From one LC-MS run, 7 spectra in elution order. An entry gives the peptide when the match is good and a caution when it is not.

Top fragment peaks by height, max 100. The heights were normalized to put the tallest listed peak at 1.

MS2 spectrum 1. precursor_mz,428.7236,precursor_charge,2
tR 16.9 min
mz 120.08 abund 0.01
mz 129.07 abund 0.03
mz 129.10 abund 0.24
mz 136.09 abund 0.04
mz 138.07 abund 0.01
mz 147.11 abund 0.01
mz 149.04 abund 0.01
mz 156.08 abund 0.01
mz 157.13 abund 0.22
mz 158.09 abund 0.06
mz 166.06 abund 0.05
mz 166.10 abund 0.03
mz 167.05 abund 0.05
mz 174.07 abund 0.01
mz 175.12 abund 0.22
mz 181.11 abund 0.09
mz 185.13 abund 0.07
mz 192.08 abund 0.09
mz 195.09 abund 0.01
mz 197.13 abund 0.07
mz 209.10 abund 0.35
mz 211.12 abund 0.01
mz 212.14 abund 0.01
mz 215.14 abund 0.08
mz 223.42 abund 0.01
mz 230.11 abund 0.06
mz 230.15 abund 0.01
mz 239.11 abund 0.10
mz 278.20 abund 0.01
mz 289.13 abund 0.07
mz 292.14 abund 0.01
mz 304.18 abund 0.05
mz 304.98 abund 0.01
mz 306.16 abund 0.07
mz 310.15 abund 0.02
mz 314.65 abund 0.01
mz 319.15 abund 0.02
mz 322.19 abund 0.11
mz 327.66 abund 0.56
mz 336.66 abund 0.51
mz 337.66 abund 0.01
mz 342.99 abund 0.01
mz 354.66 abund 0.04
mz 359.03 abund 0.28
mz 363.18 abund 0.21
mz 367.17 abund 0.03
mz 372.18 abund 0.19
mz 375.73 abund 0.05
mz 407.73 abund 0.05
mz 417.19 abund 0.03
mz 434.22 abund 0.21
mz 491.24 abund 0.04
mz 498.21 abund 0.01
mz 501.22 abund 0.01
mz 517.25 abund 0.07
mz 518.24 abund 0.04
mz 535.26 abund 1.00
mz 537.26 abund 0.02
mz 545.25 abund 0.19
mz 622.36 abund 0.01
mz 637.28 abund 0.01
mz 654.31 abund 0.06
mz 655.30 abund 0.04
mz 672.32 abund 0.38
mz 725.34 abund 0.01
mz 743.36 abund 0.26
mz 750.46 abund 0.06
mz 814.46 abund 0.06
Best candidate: not identified

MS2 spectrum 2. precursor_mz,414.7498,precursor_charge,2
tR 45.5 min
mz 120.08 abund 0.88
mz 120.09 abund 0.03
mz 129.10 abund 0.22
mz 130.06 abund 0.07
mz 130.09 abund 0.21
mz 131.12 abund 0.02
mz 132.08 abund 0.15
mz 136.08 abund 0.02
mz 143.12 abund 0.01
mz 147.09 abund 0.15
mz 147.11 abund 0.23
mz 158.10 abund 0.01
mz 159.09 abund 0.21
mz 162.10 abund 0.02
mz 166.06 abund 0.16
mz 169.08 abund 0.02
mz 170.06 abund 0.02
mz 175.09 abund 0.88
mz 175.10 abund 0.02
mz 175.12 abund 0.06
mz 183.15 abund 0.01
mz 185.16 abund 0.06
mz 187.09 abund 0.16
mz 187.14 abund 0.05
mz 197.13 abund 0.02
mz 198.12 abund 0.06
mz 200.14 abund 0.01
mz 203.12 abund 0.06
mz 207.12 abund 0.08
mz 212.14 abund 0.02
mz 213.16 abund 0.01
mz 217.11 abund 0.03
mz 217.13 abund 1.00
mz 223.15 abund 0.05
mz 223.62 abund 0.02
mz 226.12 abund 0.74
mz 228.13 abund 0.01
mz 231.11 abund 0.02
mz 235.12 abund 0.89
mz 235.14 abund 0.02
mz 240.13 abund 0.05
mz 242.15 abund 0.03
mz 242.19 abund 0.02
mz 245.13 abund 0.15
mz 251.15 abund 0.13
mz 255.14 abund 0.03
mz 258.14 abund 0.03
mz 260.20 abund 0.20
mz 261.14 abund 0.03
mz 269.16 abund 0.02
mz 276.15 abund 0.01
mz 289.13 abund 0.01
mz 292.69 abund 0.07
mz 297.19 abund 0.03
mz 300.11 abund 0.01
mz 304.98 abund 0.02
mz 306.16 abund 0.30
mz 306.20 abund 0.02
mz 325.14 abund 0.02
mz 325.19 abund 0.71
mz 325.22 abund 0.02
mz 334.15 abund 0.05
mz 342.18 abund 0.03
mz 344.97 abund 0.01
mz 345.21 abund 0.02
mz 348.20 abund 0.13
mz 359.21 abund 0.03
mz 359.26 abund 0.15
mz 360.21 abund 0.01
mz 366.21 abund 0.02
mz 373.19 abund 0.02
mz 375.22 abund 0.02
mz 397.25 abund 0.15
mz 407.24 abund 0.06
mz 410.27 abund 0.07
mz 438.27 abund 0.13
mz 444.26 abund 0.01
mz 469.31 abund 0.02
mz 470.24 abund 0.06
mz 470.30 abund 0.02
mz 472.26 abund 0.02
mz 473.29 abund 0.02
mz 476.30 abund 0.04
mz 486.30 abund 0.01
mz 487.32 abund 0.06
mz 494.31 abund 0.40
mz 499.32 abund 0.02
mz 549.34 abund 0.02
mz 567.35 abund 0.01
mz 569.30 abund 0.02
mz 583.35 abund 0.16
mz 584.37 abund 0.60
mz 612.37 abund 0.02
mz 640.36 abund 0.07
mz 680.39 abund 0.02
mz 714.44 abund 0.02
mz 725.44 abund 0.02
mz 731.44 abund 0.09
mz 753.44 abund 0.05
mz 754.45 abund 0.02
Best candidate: unknown

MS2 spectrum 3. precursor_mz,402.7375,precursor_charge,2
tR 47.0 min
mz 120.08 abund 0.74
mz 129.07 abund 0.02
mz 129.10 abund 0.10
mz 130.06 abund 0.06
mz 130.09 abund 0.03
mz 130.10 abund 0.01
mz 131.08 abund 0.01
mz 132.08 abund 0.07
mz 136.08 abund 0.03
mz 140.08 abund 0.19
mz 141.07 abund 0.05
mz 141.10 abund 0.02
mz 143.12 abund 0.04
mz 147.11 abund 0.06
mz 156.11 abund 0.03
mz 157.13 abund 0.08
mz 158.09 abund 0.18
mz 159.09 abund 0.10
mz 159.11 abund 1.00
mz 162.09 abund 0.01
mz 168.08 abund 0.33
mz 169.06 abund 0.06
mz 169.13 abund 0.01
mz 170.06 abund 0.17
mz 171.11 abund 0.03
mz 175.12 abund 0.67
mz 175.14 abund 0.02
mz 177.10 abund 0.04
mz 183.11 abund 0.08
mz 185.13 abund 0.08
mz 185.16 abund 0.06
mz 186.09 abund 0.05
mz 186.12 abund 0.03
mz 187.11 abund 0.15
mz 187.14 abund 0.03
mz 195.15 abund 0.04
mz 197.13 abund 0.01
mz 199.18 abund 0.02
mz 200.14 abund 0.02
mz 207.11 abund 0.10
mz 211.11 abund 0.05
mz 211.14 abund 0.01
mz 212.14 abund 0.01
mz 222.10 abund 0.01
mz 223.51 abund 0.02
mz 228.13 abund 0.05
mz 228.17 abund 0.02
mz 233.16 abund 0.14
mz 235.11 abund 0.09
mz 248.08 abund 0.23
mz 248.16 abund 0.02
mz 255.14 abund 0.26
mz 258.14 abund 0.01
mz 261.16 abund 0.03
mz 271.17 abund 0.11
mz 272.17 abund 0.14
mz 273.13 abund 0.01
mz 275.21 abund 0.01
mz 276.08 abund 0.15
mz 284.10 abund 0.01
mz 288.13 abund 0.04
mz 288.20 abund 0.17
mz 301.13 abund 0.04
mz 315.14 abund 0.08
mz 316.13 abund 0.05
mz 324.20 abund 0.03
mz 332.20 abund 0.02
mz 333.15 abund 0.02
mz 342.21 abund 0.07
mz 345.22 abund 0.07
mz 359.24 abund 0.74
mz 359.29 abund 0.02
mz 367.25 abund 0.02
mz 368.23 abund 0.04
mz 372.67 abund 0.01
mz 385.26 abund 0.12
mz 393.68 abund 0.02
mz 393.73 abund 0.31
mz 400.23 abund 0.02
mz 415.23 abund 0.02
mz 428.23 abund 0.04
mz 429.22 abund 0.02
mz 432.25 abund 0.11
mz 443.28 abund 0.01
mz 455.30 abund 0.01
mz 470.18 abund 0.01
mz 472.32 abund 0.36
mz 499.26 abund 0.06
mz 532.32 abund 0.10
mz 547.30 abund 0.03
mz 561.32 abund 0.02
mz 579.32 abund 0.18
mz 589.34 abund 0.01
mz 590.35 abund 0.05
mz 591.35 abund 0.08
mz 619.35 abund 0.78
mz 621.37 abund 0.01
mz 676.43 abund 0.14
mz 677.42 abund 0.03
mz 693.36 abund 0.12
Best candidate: QGFIALR
Posterior probability: 40%
Close rivals: QGFLALR (confidence 25%)
I/L variants: identical fragment masses.
Identified fragments for the first candidate:
y1: 175.12
y2: 288.20
y3: 359.24
y4: 472.32
b2: 186.09
b3: 333.15
y2-NH3: 271.17
y3-NH3: 342.21
y4-NH3: 455.30
b2-H2O: 168.08
b2-NH3: 169.06
b3-H2O: 315.14
b3-NH3: 316.13
b4-H2O: 428.23
b5-H2O: 499.26
a2: 158.09
parent-H2O²⁺: 393.73
FIA internal: 332.20
Imm-F: 120.08

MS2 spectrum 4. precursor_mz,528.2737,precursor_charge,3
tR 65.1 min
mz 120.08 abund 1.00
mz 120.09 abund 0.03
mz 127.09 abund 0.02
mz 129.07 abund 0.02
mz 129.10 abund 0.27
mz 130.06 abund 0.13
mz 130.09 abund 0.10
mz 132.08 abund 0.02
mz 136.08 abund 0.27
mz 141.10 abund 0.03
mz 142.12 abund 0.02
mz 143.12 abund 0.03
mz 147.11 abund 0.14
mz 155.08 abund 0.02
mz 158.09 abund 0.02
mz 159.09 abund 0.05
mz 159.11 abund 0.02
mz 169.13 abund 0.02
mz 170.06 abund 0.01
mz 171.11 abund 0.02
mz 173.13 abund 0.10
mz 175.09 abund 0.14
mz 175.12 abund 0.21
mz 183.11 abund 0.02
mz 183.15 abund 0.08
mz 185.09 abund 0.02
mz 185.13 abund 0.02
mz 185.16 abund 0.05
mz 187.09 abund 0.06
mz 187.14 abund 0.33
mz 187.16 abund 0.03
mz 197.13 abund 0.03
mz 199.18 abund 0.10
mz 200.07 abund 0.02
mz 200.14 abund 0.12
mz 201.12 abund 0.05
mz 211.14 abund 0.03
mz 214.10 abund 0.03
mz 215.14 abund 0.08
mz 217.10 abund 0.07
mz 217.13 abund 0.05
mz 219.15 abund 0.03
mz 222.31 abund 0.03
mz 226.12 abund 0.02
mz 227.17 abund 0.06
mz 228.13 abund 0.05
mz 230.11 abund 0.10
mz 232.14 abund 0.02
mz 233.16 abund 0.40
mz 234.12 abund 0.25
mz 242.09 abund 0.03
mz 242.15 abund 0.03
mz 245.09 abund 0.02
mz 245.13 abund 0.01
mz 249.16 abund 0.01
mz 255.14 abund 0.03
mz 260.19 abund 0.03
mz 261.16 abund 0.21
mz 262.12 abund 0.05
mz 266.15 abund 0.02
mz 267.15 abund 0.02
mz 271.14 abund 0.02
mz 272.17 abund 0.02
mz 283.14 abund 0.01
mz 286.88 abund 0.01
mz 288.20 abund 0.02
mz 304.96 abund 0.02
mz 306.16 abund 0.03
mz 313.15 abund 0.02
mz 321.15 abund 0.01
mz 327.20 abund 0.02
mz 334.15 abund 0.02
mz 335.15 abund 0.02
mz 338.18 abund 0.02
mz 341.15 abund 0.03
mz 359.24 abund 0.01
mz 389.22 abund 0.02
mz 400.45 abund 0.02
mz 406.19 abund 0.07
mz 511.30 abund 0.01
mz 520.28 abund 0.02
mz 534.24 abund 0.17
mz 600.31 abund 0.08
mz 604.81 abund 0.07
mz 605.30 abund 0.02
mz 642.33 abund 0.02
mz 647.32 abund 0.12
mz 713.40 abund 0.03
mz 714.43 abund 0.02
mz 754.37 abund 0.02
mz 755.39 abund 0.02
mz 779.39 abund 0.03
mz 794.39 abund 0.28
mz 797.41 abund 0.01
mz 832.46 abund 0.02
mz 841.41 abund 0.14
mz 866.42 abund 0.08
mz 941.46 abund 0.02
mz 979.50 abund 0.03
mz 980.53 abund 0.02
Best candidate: NFITQLSHMNHLK
Posterior probability: 98%
Close rivals: -
PTMs: none
Bond coverage: 9 of 12
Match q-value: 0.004
Order taken from the database: N1-F2, T4-Q5, N10-H11
Identified fragments:
y1: 147.11
y2: 260.19
y4: 511.30
y5: 642.33
y6: 779.39
y7: 866.42
y8: 979.50
y10²⁺: 604.81
b2: 262.12
b8: 941.46
y1-H2O: 129.10
y1-NH3: 130.09
y5-NH3²⁺: 313.15
b2-NH3: 245.09
a2: 234.12
LSH internal: 338.18
Imm-F: 120.08

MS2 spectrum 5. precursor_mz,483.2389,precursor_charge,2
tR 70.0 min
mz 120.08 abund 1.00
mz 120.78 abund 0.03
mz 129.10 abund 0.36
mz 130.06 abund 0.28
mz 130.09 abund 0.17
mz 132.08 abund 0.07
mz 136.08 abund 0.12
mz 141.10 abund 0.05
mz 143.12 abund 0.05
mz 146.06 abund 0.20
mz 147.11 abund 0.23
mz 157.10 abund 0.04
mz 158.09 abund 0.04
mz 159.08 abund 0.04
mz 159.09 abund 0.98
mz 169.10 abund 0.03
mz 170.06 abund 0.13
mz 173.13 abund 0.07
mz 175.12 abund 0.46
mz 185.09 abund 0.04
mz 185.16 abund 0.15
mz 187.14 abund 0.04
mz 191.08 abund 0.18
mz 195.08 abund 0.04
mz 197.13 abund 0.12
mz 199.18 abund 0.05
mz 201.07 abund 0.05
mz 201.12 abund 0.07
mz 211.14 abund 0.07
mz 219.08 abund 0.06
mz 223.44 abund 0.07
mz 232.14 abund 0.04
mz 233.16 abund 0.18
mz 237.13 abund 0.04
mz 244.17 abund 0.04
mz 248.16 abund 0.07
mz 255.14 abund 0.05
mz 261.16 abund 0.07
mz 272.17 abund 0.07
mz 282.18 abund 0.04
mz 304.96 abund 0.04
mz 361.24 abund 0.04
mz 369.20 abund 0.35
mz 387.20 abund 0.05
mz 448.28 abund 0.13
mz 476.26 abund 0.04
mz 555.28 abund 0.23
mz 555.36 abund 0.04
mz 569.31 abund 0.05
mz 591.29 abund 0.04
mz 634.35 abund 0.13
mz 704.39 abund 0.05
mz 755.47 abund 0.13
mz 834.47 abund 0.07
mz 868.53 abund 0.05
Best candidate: no confident match

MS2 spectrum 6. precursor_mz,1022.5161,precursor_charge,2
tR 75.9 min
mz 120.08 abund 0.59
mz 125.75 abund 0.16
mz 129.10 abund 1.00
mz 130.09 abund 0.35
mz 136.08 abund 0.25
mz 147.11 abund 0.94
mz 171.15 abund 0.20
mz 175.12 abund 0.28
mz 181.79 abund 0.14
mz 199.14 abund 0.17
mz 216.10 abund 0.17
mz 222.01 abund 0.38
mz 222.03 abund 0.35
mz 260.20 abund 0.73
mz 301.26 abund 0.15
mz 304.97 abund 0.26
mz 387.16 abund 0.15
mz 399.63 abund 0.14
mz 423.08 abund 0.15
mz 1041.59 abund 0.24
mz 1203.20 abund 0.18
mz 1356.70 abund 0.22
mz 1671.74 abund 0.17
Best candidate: unassigned

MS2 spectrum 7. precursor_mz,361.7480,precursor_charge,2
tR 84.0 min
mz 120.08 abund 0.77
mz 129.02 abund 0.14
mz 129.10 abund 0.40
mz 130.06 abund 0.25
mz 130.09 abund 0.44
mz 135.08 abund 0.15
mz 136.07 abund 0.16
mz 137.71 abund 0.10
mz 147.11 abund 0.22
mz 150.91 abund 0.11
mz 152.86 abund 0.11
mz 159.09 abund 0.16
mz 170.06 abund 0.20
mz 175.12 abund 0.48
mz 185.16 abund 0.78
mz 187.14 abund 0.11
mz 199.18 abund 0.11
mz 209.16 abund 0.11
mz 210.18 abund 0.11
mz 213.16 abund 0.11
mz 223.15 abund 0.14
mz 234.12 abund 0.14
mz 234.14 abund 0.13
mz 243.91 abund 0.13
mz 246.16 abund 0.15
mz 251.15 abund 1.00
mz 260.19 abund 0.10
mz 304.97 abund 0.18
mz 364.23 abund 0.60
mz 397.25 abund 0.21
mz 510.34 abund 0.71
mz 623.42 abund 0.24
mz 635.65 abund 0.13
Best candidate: unknown

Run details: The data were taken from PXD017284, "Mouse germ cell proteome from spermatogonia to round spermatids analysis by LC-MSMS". Organism: Mus musculus. Digestion enzyme: trypsin. Mass spectrometer Q Exactive HF, fragmentation HCD.